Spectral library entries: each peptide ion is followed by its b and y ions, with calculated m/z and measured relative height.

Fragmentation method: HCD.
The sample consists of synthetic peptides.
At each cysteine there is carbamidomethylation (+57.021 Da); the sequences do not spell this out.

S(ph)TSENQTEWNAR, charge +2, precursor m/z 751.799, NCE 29
• 175.119 / 210 <y(1)>
• 246.156 / 220 <y(2)>
• 269.053 / 160 <b(2)>
• 356.085 / 50 <b(3)>
• 360.199 / 360 <y(3)>
• 509.739 / 30 <y(8)²⁺>
• 546.278 / 710 <y(4)>
• 599.171 / 30 <b(5)>
• 617.776 / 50 <y(10)²⁺>
• 675.321 / 540 <y(5)>
• 776.369 / 1000 <y(6)>
• 904.427 / 490 <y(7)>
• 1018.470 / 840 <y(8)>
• 1147.513 / 390 <y(9)>
• 1234.545 / 140 <y(10)>

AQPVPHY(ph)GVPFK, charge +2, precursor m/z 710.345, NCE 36
• 147.113 / 270 <y(1)>
• 200.103 / 960 <b(2)>
• 294.181 / 120 <y(2)>
• 297.156 / 200 <b(3)>
• 391.234 / 500 <y(3)>
• 396.224 / 20 <b(4)>
• 464.210 / 240 <y(7)²⁺>
• 512.736 / 1000 <y(8)²⁺>
• 547.324 / 80 <y(5)>
• 562.270 / 20 <y(9)²⁺>
• 610.797 / 70 <y(10)²⁺>
• 790.354 / 270 <y(6)>
• 927.412 / 130 <y(7)>
• 1024.465 / 960 <y(8)>
• 1029.455 / 100 <b(9)>
• 1123.534 / 40 <y(9)>
• 1126.508 / 20 <b(10)>
• 1220.586 / 240 <y(10)>

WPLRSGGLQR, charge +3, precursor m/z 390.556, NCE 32
• 175.119 / 120 <y(1)>
• 303.178 / 20 <y(2)>
• 387.222 / 50 <y(7)²⁺>
• 443.764 / 110 <y(8)²⁺>
• 473.283 / 20 <y(4)>
• 492.291 / 1000 <y(9)²⁺>
• 530.305 / 30 <y(5)>
• 617.337 / 100 <y(6)>

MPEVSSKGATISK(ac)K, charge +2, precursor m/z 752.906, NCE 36
• 147.113 / 280 <y(1)>
• 229.101 / 160 <b(2)>
• 317.218 / 480 <y(2)>
• 358.143 / 1000 <b(3)>
• 404.250 / 550 <y(3)>
• 457.212 / 100 <b(4)>
• 517.334 / 120 <y(4)>
• 574.338 / 160 <y(11)²⁺>
• 618.382 / 140 <y(5)>
• 638.859 / 90 <y(12)²⁺>
• 687.385 / 450 <y(13)²⁺>
• 689.419 / 90 <y(6)>
• 746.441 / 560 <y(7)>
• 874.536 / 320 <y(8)>
• 961.568 / 300 <y(9)>
• 1048.600 / 740 <y(10)>
• 1147.668 / 160 <y(11)>
• 1276.711 / 170 <y(12)>

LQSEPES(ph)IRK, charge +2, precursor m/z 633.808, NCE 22
• 147.113 / 40 <y(1)>
• 242.150 / 970 <b(2)>
• 303.214 / 70 <y(2)>
• 329.182 / 160 <b(3)>
• 416.298 / 70 <y(3)>
• 458.225 / 440 <b(4)>
• 513.237 / 410 <y(8)²⁺>
• 577.266 / 50 <y(9)²⁺>
• 583.296 / 90 <y(4)>
• 684.320 / 70 <b(6)>
• 809.392 / 770 <y(6)>
• 938.434 / 80 <y(7)>
• 1025.466 / 1000 <y(8)>

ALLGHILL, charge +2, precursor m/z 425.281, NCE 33
• 132.102 / 540 <y(1)>
• 185.128 / 1000 <b(2)>
• 245.186 / 140 <y(2)>
• 358.270 / 40 <y(3)>
• 492.293 / 570 <b(5)>
• 495.329 / 200 <y(4)>
• 552.350 / 300 <y(5)>
• 605.377 / 490 <b(6)>
• 665.434 / 540 <y(6)>
• 718.461 / 110 <b(7)>
• 778.519 / 70 <y(7)>

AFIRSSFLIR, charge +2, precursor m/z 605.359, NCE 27
• 175.119 / 1000 <y(1)>
• 219.113 / 210 <b(2)>
• 288.203 / 60 <y(2)>
• 401.287 / 40 <y(3)>
• 439.764 / 40 <y(7)²⁺>
• 461.761 / 50 <b(8)²⁺>
• 488.298 / 240 <b(4)>
• 496.306 / 80 <y(8)²⁺>
• 548.355 / 80 <y(4)>
• 575.330 / 70 <b(5)>
• 635.388 / 110 <y(5)>
• 722.420 / 470 <y(6)>
• 809.430 / 210 <b(7)>
• 922.515 / 560 <b(8)>
• 1035.599 / 780 <b(9)>

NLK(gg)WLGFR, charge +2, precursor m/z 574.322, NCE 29
• 175.119 / 210 <y(1)>
• 322.187 / 50 <y(2)>
• 379.209 / 450 <y(3)>
• 460.759 / 220 <y(6)²⁺>
• 470.272 / 310 <b(3)>
• 492.293 / 360 <y(4)>
• 517.301 / 360 <y(7)²⁺>
• 678.372 / 1000 <y(5)>
• 920.510 / 500 <y(6)>